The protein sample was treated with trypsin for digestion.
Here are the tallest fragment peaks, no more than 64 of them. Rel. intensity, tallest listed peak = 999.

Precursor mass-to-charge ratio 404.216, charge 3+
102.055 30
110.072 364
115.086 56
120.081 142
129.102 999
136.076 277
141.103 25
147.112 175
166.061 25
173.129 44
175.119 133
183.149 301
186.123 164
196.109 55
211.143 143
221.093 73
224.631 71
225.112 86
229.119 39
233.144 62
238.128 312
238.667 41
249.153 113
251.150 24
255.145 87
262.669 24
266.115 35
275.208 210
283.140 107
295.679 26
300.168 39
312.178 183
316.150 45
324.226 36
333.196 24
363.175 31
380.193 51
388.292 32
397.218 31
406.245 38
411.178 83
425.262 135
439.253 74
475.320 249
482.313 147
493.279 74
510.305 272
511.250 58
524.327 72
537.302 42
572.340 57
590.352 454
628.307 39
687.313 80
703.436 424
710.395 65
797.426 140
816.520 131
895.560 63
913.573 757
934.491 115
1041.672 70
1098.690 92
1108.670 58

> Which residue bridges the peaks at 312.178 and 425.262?
The observed gap, 113.084, agrees with the residue mass of leucine or isoleucine (L/I), 113.084.

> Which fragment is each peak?
- 175.119: y1 +R
- 312.178: y2 +H
- 425.262: y3 +L
- 524.327: y4 +V
- 262.669: y4^2
- 710.395: y6 +AD
- 797.426: y7 +S
- 934.491: y8 +H
- 687.313: b6
- 110.072: H immonium
- 136.076: Y immonium

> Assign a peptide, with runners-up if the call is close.
YIHSADVLHR
Match confidence: confident

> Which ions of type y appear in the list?
y1, y2, y3, y4, y6, y7 and y8.

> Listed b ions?
b6.